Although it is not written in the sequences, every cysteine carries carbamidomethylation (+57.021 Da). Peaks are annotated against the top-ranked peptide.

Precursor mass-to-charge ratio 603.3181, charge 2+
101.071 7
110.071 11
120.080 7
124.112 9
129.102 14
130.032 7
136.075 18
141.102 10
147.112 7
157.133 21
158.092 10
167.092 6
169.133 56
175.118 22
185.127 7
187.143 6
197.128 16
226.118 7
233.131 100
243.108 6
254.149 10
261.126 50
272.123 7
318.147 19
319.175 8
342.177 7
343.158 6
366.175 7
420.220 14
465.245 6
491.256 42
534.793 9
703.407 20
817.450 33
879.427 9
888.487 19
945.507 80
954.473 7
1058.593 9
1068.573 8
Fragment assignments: 175.118: y_1 +R; 319.175: y_3 +SG; 420.220: y_4 +T; 491.256: y_5 +A; 703.407: y_7 +VI; 817.450: y_8 +N; 888.487: y_9 +A; 945.507: y_10 +G; 1058.593: y_11 +L; 261.126: b_2 +M[Oxidation]L; 318.147: b_3 +G; 158.092: y_1-NH3; 197.128: b_2-CH4SO; 254.149: b_3-CH4SO; 233.131: a_2; 157.133: internal-IA-CO; 185.127: internal-IA; 243.108: internal-GAN; 342.177: internal-GANV
Potential peptides:
1. M[Oxidation]LGANVIATSGR: confident
PTMs: oxidation on M1; Elemental formula: C49H88N16O17S; Share of listed intensity explained: 69%; Backbone bonds with an ion: 9 of 11; Stretches of unproven order: V6-I7, S10-G11

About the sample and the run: Proteins were subjected to digestion with trypsin. Instrument: Q Exactive HF; fragmentation: HCD.